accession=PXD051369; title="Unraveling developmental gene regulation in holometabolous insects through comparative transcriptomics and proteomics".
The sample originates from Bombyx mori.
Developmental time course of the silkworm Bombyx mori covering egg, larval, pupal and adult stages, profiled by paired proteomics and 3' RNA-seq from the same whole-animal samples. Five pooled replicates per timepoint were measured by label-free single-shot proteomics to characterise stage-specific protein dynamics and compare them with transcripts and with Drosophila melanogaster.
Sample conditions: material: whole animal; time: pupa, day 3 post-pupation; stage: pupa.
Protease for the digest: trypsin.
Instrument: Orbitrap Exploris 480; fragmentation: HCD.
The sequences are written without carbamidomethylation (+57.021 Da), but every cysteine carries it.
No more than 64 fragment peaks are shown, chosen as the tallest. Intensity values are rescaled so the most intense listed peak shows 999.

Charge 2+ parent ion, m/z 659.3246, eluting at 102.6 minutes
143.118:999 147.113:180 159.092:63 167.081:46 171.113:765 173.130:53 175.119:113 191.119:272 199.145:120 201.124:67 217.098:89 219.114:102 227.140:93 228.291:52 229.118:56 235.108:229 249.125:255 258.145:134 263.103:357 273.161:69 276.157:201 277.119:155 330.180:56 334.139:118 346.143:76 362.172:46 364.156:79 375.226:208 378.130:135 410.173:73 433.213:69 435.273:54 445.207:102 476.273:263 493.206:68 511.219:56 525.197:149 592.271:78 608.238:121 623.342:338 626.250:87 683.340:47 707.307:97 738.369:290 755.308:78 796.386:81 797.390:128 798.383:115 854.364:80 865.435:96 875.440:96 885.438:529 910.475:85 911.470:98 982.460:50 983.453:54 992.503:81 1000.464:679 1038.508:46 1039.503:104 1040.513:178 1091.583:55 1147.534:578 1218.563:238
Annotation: 147.113 y1 +K, 276.157 y2 +E, 375.226 y3 +V, 476.273 y4 +T, 623.342 y5 +F, 738.369 y6 +D, 885.438 y7 +F, 1000.464 y8 +D, 1147.534 y9 +F, 1218.563 y10 +A, 171.113 b2 +VA, 433.213 b4 +FD, 258.145 y2-H2O, 982.460 y8-H2O, 143.118 a2, 173.130 internal TV-CO, 191.119 internal AF-CO, 201.124 internal TV, 219.114 internal AF, 229.118 internal VE, 235.108 internal FD-CO, 249.125 internal FT, 263.103 internal FD, 334.139 internal AFD, 378.130 internal DFD, 410.173 internal FDF, 511.219 internal FDFT, 525.197 internal FDFD
Best match: VAFDFDFTVEK
Confidence: very strong
Molecular formula: C63H88N12O19; Bonds covered: 10 of 10; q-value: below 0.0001; Source protein: Odorant binding protein (fmxg11J9, C0SQ82); Taxon: Bombyx mori; Observed mass: 1316.635 Da; Order not shown by the fragments: none